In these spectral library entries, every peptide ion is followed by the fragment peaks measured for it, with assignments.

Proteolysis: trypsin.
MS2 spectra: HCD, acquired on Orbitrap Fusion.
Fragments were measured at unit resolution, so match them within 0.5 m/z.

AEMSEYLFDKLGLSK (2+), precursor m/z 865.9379
129.03=814
136.09=717 [imm. Y]
147.14=595 [y1]
159.11=765
173.12=667 [a2]
185.13=533
201.10=845 [b2]
219.03=357
240.11=319
261.12=383
285.25=309
288.13=293
319.16=334
329.20=280 [y3-H2O]
333.23=400
400.11=296
404.25=477 [y4]
417.22=398
431.12=310
495.29=279
503.24=326
517.40=347 [y5]
530.25=308
549.12=389
558.07=379
571.33=450
619.17=566
627.40=462
645.44=362 [y6]
659.02=327
680.27=398
695.40=309
727.48=373
766.01=635 [y13 2+]
790.26=453
791.55=356
792.46=570
798.09=399
847.33=669
848.35=576
870.68=511
871.46=835
907.48=716 [y8]
940.63=362
941.65=442
946.65=312
955.53=999
960.53=443
1019.34=437
1020.42=609
1032.57=397
1063.75=478
1091.58=390
1092.60=443
1116.55=357
1126.52=397
1156.67=330
1164.03=319
1183.68=454 [y10]
1184.54=497
1200.11=281
1205.69=311
1250.45=457
1343.68=296
Reliability: very high, 99%